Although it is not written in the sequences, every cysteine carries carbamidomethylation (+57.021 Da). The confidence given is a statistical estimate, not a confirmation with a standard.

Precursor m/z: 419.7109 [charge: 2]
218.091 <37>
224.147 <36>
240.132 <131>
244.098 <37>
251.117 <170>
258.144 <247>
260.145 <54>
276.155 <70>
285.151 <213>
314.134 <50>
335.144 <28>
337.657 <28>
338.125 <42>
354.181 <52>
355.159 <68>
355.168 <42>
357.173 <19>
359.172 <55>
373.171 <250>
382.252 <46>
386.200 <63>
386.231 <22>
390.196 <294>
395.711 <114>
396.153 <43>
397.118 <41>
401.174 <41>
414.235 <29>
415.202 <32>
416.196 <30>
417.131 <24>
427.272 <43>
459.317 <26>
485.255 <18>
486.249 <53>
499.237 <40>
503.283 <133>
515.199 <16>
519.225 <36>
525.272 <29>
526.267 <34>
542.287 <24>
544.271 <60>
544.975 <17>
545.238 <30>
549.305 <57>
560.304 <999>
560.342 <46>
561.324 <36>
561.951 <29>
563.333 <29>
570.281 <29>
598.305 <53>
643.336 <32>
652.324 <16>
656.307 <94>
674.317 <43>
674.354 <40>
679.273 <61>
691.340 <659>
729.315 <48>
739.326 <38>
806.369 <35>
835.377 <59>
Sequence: FMGINEK, probability 99%
Formula: C37H59N9O11S | Cleavages seen: 5 of 6 | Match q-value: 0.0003
Fragment annotation: 251.117 = a2+ | 258.144 = y2-H2O+ | 276.155 = y2+ | 337.657 = y6-NH3++ | 357.173 = int(INE) | 373.171 = y3-NH3+ | 390.196 = y3+ | 416.196 = int(MGIN) | 486.249 = y4-NH3+ | 503.283 = y4+ | 542.287 = y5-H2O+ | 560.304 = y5+ | 674.317 = y6-NH3+ | 691.340 = y6+

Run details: Sample organism: Flavobacterium johnsoniae. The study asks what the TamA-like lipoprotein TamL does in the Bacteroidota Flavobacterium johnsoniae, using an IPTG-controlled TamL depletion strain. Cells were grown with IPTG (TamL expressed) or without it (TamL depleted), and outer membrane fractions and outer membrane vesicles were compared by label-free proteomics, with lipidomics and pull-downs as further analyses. Recorded for this sample: medium: CYE medium. Enzyme used for proteolysis: trypsin. Analysis was carried out on timsTOF Pro.